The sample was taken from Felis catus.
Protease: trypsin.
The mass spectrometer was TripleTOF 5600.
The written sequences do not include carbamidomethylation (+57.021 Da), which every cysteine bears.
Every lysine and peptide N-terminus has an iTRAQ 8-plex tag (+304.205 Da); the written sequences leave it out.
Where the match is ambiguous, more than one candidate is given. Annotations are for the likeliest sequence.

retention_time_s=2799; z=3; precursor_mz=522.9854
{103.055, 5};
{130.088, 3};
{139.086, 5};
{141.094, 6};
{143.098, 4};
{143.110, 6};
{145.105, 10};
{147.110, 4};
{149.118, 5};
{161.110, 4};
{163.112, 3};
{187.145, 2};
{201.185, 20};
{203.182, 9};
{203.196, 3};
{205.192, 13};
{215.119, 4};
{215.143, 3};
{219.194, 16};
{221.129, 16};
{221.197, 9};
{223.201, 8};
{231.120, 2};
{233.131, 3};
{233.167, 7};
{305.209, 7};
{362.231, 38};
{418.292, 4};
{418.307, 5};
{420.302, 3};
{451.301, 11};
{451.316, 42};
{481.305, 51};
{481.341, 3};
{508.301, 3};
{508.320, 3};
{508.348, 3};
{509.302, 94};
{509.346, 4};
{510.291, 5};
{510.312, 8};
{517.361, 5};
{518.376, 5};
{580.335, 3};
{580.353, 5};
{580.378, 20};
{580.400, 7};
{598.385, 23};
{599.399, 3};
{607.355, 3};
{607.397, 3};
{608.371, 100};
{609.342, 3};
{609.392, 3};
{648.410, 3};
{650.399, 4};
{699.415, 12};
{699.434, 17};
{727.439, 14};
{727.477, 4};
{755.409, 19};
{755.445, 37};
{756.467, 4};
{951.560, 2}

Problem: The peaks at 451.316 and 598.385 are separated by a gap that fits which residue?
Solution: Between the peaks lies a gap of 147.069, matching phenylalanine (F), for which the residue mass is 147.068.

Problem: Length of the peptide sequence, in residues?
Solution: Length: 8 residues.

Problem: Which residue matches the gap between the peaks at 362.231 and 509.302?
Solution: gap=147.071; residue=phenylalanine (F); residue mass=147.068

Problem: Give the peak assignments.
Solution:
451.32 y1 +K
598.39 y2 +F
699.43 y3 +T
362.23 b1 +G
509.30 b2 +F
608.37 b3 +V
755.45 b4 +F
951.56 b6-18
481.31 a2
580.38 a3
727.44 a4
305.21 intact tag

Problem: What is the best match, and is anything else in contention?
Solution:
1. GFVFITFK (prob. 99%)

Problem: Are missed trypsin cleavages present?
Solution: No, none.

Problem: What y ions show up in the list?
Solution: y1, y2 and y3.

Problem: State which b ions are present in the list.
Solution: b1, b2, b3 and b4.

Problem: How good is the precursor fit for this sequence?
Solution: The deviation from the calculated m/z of 522.9883 is -5.6 ppm.